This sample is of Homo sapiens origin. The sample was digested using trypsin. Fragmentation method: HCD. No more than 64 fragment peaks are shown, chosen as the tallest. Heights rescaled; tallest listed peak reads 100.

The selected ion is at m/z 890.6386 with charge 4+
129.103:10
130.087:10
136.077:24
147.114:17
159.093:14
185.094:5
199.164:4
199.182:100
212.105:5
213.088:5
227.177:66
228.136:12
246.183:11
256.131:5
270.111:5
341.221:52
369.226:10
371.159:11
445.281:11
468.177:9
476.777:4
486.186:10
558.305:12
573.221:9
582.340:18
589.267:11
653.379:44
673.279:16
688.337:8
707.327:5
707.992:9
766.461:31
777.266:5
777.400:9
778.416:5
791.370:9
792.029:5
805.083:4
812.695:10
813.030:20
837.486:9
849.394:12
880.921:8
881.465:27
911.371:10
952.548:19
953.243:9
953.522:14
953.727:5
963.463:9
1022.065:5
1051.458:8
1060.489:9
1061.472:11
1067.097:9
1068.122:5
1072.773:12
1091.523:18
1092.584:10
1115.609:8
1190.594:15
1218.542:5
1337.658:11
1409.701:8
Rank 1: [+42.0106]-LINPDGSESGC[+57.0215]GGWGHMMGDEGSAYWIAHQAVK
Estimated probability: 90%
Other contenders: none close
Molecular formula: C153H223N43O50S3; Matched intensity: 29%; Protein match: N-acetyl-D-glucosamine kinase (NAGK, Q9UJ70); Residues: 133-165; Protein's organism: Homo sapiens; Order taken from the database: L1-A24, Q30-A31
Peak labels: y1-H2O at 129.103, y1-NH3 at 130.087, imm Y at 136.077, y1 at 147.114, imm W at 159.093, y2 at 246.183, internal PDG at 270.111, y4 at 445.281, y8²⁺ at 476.777, internal PDGSE at 486.186, y9²⁺ at 558.305, internal PDGSES at 573.221, y5 at 582.340, y6 at 653.379, y7 at 766.461, y8 at 952.548, y9 at 1115.609
Probably mixed in: PSGEAFVELESEEEVK [z=2] - b2 at 185.094, b4 at 371.159, b6 at 589.267, b7 at 688.337, y7 at 849.394, y9 at 1091.523, y10 at 1190.594, y11 at 1337.658